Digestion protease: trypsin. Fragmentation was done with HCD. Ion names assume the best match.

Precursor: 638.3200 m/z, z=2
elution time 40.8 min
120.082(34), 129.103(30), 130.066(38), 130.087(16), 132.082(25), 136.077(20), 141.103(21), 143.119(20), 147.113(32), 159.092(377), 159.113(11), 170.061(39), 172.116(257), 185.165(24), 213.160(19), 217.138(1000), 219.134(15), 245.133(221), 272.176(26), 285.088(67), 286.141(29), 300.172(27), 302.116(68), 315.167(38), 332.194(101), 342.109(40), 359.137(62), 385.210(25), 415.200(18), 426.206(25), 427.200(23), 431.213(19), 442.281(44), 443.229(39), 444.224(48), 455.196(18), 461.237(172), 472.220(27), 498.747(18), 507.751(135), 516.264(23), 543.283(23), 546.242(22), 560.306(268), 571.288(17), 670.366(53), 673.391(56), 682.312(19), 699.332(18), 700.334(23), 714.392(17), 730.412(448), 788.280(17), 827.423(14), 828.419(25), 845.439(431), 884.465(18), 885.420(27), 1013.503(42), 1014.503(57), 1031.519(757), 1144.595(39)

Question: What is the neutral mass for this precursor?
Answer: With 1.00728 as the proton mass, (m/z − 1.00728) × 2 = 1274.625 Da.

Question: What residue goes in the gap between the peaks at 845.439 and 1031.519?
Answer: The residue mass of tryptophan (W) is 186.079, which matches the gap of 186.080.

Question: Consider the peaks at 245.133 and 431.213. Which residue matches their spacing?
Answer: The gap amounts to 186.080; the matching residue is tryptophan (W) at residue mass 186.079.

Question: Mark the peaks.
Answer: 129.103 is y1-H2O, 130.087 is y1-NH3, 147.113 is y1, 159.092 is Imm-W, 185.165 is IV-CO internal, 213.160 is IV internal, 217.138 is a2, 245.133 is b2, 272.176 is IW-CO internal, 286.141 is DGI internal, 300.172 is IW internal, 302.116 is WD internal, 315.167 is y3-NH3, 332.194 is y3, 359.137 is WDG internal, 385.210 is DGIV internal, 415.200 is IWD internal, 431.213 is b3, 443.229 is y4-H2O, 461.237 is y4, 472.220 is IWDG internal, 507.751 is y9-NH3^2+, 516.264 is y9^2+, 543.283 is y5-NH3, 546.242 is b4, 560.306 is y5, 673.391 is y6, 730.412 is y7, 827.423 is y8-H2O, 828.419 is y8-NH3, 845.439 is y8, 1013.503 is y9-H2O, 1031.519 is y9, 1144.595 is y10

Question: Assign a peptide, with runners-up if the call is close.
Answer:
1) MIWDGIVENAK 0.90

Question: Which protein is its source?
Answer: Ubiquitin-protein ligase E3B (UBE3B, Q7Z3V4), residues 574 to 584.

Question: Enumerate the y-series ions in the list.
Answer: y1, y3, y4, y5, y6, y7, y8, y9 and y10.